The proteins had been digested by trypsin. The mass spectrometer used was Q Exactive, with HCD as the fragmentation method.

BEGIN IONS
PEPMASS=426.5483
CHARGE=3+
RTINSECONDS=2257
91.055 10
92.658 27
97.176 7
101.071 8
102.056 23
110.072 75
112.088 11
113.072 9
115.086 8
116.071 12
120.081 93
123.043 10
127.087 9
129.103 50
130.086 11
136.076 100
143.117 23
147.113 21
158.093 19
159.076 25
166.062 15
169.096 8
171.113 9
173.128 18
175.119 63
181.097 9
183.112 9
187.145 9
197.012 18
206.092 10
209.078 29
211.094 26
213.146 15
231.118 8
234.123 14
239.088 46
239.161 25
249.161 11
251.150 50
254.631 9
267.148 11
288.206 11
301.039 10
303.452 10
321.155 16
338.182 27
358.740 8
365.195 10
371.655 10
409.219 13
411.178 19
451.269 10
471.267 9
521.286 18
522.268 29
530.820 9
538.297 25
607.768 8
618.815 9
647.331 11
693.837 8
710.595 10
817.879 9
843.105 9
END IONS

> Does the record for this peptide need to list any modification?
Yes, this peptide carries carbamidomethylation on C3.

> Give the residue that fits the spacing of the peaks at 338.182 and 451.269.
The step is 113.087; leucine or isoleucine (L/I) has residue mass 113.084 and matches it.

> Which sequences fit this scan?
LHC(cam)LSESIYR (almost certain)

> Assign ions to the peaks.
| m/z | ion |
|---|---|
| 102.056 | immonium E |
| 110.072 | immonium H |
| 112.088 | immonium R-NH3 |
| 136.076 | immonium Y |
| 158.093 | y1-NH3 |
| 175.119 | y1 |
| 206.092 | b3++ |
| 251.150 | b2 |
| 321.155 | y2-NH3 |
| 338.182 | y2 |
| 411.178 | b3 |
| 451.269 | y3 |
| 538.297 | y4 |

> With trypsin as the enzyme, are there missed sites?
Missed cleavages: none.

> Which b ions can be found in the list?
b2 and b3.

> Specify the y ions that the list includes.
y1, y2, y3 and y4.